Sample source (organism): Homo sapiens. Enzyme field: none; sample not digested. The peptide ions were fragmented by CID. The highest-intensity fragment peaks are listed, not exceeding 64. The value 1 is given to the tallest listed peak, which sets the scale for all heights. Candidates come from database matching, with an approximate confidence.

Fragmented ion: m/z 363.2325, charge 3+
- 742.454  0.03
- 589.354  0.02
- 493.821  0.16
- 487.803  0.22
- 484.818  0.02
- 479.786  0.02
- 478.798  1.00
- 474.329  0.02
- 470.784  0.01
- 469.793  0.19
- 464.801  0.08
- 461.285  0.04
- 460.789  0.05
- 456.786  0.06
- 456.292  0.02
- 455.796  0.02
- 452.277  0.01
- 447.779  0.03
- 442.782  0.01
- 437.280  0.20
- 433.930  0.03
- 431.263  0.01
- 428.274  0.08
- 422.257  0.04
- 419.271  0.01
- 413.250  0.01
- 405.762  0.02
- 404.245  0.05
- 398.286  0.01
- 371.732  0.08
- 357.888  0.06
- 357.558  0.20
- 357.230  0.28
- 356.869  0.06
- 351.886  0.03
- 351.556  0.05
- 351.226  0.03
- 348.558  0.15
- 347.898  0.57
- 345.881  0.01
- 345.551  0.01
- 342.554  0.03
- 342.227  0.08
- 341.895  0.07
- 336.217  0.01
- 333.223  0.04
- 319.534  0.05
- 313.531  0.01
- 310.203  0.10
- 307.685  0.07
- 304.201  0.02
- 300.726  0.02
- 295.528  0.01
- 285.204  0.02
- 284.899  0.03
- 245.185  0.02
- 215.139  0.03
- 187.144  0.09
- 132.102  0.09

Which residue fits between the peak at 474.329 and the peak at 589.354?
The gap equals 115.025 and corresponds to aspartate (D), which has a residue mass of 115.027.

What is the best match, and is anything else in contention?
TLRKDKTLL, probability 99%

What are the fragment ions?
132.102: y1, 245.185: y2, 474.329: y4, 589.354: y5, 437.280: y7^2, 493.821: y8^2, 215.139: b2, 307.685: b5^2, 742.454: b6, 371.732: b6^2, 422.257: b7^2, 478.798: b8^2, 428.274: y7-H2O^2, 484.818: y8-H2O^2, 413.250: b7-H2O^2, 469.793: b8-H2O^2, 187.144: a2, 357.230: parent-H2O^3, 357.558: parent-NH3^3, 285.204: internal RK, 398.286: internal LRK

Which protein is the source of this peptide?
Talin-1 (TLN1, Q9Y490), residues 144 to 152.

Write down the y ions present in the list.
y1, y2, y4, y5, y7 and y8.